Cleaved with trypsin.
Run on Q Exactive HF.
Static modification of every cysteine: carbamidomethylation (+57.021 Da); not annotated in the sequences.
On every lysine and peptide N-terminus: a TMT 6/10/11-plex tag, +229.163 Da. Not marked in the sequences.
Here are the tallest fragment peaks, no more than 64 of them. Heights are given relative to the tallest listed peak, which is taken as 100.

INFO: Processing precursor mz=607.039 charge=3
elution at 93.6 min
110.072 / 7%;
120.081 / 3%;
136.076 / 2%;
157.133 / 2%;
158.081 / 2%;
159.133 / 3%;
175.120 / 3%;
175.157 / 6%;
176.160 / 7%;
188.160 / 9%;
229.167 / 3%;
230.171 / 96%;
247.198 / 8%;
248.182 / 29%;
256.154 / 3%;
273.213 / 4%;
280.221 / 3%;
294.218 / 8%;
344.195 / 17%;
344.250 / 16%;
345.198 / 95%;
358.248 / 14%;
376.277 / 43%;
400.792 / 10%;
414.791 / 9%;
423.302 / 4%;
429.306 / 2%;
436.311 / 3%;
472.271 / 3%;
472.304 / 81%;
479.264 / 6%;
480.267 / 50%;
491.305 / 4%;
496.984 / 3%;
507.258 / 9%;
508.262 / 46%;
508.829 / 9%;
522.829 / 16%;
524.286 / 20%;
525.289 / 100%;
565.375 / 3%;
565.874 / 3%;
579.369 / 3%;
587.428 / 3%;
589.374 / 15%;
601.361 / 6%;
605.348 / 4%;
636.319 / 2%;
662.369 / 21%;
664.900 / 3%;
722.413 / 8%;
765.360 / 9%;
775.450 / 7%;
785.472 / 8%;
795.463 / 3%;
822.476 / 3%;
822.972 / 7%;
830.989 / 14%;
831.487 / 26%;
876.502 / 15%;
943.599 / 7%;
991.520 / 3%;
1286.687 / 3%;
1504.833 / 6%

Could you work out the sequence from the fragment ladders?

Precursor at m/z 607.039 and 3+, hence neutral mass 1818.095 Da.

y fragments, read from the C-terminus, starting with one water and one proton (19.018):
y1 376.277: +357.259 = K(+229.16)
y2 491.305: +115.028 = D
y3 605.348: +114.043 = N
y4 662.369: +57.021 = G
y5 775.450: +113.081 = L/I
y6 876.502: +101.052 = T
y7 991.520: +115.018 = D
Taking the last y ion from MH+ leaves 827.58 = a stretch that the mass alone does not identify

b series, read from the N-terminus, starting from a proton (1.007):
b1 587.428: +586.421 = K(+229.16) with the terminal +229.16
b? 943.599: +356.171 = a stretch that the mass alone does not identify

b 587.428 plus y 991.520 differs from the neutral mass plus two protons by 241.16 = possibly L/I + Q

That gives K[241.16]DTLGNDK; these steps do not settle the rest. L stands for leucine or isoleucine, which have the same mass.

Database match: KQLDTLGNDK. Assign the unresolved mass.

241.16 = QL (calculated 241.143)
Calculated mass 1818.082 Da; observed 1818.095 Da.

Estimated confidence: 99%
Explained peaks: 230.171 whole tag, 472.304 b4^2, 376.277 y1, 662.369 y4, 522.829 b5^2, 876.502 y6, 358.248 b2^2, 414.791 b3^2, 722.413 b9^2, 294.218 b1^2, 943.599 b4, 775.450 y5, 601.361 precursor-NH3^3, 491.305 y2, 605.348 y3, 587.428 b1, 579.369 b6^2, 991.520 y7, 664.900 b8^2